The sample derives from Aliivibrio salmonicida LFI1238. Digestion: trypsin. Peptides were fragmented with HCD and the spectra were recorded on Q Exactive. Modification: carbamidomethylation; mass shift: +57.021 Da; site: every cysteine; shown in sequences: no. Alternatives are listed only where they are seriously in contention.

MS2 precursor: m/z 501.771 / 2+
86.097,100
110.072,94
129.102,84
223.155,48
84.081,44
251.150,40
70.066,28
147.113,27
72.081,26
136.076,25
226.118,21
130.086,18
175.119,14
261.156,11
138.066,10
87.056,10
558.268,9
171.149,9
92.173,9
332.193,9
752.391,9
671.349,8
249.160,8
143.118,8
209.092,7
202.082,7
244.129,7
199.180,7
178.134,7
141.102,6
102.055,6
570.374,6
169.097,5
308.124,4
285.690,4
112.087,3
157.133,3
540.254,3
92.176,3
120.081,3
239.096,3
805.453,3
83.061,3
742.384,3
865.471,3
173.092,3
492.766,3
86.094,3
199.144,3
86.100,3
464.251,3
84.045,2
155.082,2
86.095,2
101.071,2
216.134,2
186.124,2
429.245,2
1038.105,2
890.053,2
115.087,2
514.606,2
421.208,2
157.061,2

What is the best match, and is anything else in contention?
HLGSYIANK - 0.99

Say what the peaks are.
imm(L/I) 86.097, imm(H) 110.072, y1-H2O+ 129.102, a2+ 223.155, imm(K-NH3) 84.081, b2+ 251.150, y1+ 147.113, imm(Y) 136.076, y1-NH3+ 130.086, y2+ 261.156, imm(N) 87.056, b5+ 558.268, y3+ 332.193, y7+ 752.391, b6+ 671.349, y2-NH3+ 244.129, int GSY 308.124, b5-H2O+ 540.254, b7+ 742.384, y8+ 865.471, p-H2O++ 492.766, int LGSY 421.208

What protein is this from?
Quinolinate synthase (nadA, B6EGK6), residues 180 to 188.

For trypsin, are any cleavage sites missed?
Missed sites: 0.

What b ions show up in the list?
b2, b5, b6 and b7.

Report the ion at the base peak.
That's imm(L/I) at m/z 86.097, in other words the immonium ion of leucine or isoleucine.